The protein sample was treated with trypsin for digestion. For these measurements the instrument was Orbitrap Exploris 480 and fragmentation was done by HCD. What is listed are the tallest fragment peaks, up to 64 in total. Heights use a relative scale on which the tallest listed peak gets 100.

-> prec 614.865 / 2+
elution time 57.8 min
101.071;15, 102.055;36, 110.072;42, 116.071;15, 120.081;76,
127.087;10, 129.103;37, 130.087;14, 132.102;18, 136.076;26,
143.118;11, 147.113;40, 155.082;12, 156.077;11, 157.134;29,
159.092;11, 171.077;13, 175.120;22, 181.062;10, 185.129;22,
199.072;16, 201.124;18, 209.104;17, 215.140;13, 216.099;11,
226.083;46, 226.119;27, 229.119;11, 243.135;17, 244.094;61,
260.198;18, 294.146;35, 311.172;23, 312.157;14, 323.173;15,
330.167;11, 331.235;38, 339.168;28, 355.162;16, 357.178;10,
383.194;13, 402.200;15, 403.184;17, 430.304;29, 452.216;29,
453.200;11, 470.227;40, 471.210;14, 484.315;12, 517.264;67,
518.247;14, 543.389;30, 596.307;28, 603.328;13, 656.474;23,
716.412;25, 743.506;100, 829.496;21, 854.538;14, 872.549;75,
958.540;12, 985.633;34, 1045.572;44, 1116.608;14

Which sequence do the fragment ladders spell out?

Precursor (2+) at m/z 614.865: neutral mass 1227.715 Da.

The y ladder begins at 19.018 (water plus a proton) and is read from the C-terminus:
y1 147.113: +128.095 = K
y2 260.198: +113.085 = L/I
y3 331.235: +71.037 = A
y4 430.304: +99.069 = V
y5 543.389: +113.085 = L/I
y6 656.474: +113.085 = L/I
y7 743.506: +87.032 = S
y8 872.549: +129.043 = E
y9 985.633: +113.084 = L/I
MH+ exceeds the last y ion by 243.09, corresponding to a gap that may be D + Q, or E + N, or G + W (this step gives no order)

b series (read from the N-terminus; start 1.007, a proton):
b2 244.094: +243.087 = a gap that may be D + Q, or E + N, or G + W (this step gives no order)
b3 357.178: +113.084 = L/I

From these steps alone: <gap 243.087>LESLLVALK. Leu and Ile weigh the same, so both are written L.

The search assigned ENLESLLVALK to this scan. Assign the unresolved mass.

EN weighs 243.086, for the gap of 243.087.
The whole peptide comes to 1227.707 Da, against 1227.715 measured.

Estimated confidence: very strong, 99%
Peak labels: 743.51 -> y7 | 872.55 -> y8 | 244.09 -> b2 | 226.08 -> b2-H2O | 147.11 -> y1 | 331.24 -> y3 | 129.10 -> y1-H2O | 102.06 -> a1 | 985.63 -> y9 | 543.39 -> y5 | 430.30 -> y4 | 339.17 -> b3-H2O | 656.47 -> y6 | 260.20 -> y2 | 312.16 -> int(LES-H2O) | 130.09 -> y1-NH3 | 854.54 -> y8-H2O | 484.32 -> y9-H2O(2+) | 330.17 -> int(LES) | 216.10 -> a2 | 357.18 -> b3